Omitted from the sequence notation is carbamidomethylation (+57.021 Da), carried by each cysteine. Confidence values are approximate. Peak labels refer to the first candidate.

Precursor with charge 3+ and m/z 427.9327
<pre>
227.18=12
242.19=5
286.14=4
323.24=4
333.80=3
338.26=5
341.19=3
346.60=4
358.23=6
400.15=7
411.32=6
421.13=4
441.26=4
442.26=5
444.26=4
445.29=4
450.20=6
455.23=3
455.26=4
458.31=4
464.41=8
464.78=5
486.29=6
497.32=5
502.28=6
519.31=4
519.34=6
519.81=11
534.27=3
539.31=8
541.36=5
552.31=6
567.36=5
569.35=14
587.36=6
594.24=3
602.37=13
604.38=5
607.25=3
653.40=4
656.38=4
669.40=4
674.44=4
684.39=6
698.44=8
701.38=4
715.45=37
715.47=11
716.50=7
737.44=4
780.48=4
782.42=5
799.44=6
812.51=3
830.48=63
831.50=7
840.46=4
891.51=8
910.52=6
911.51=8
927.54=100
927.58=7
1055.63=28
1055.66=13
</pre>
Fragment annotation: y5 = 602.37, y6 +L = 715.45, y6++ = 358.23, y7 +D = 830.48, y8 +P = 927.54, y9 +K = 1055.63, b2 +LI = 227.18, b5 +KPD = 567.36, y8-H2O++ = 455.26, y9-H2O++ = 519.31, IK internal = 242.19, DLG internal = 286.14
Peptide candidates:
  LIKPDLGRIEK: 0.99
Mods: none
Formula: C58H104N16O16
Monoisotopic mass: 1280.7816 Da
Mass error: -4.2 ppm
Share of listed intensity explained: 49%
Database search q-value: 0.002
Order not fixed by the main ion series: G7-K11

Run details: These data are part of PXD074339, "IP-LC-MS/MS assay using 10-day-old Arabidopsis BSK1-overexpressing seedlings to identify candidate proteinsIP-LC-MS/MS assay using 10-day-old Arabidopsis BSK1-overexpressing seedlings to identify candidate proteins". This sample is of Arabidopsis thaliana origin. Experimental condition: material: seedlings; time: 10 days; extract: anti-GFP immunoprecipitation. Enzyme used for proteolysis: trypsin. Fragmentation by CID; spectra measured on timsTOF Pro.